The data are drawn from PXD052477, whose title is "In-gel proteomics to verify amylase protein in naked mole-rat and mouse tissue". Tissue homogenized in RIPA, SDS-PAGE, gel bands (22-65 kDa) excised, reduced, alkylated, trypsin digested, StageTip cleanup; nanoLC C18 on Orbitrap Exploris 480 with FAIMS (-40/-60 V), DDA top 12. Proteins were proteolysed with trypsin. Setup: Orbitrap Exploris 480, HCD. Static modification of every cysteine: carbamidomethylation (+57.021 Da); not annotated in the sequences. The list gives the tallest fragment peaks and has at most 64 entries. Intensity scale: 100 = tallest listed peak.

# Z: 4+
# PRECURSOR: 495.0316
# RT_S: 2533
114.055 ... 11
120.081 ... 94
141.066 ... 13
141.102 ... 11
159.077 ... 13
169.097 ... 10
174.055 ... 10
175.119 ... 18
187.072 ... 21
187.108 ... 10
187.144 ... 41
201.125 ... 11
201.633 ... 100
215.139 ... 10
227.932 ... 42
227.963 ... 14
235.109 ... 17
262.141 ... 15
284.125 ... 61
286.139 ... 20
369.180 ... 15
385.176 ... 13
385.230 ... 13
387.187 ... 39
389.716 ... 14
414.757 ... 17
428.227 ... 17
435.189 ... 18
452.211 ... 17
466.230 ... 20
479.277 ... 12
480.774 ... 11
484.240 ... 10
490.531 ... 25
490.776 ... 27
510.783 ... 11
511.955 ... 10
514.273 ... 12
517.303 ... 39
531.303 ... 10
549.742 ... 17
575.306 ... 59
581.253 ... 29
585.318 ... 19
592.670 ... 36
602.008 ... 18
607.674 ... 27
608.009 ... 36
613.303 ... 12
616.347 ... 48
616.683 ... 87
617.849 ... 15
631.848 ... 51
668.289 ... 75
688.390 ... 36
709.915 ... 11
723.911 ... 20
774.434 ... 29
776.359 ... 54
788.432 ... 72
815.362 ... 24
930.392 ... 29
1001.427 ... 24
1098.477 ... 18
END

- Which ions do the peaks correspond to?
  [(114.055, "b1"), (175.119, "y1"), (201.633, "y3^2"), (385.230, "y3-NH3"), (389.716, "b7^2"), (414.757, "y7^2"), (428.227, "b4"), (479.277, "y8^2"), (490.531, "precursor-H2O^4"), (490.776, "precursor-NH3^4"), (510.783, "b9^2"), (514.273, "y4-NH3"), (517.303, "y13^3"), (531.303, "y4"), (575.306, "b10^2"), (585.318, "y5-NH3"), (631.848, "b11^2"), (688.390, "b12^2"), (723.911, "b13^2"), (788.432, "b14^2")]

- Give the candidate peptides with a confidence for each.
  [+42.0106]-AASRPPRLEELLAEARR 0.99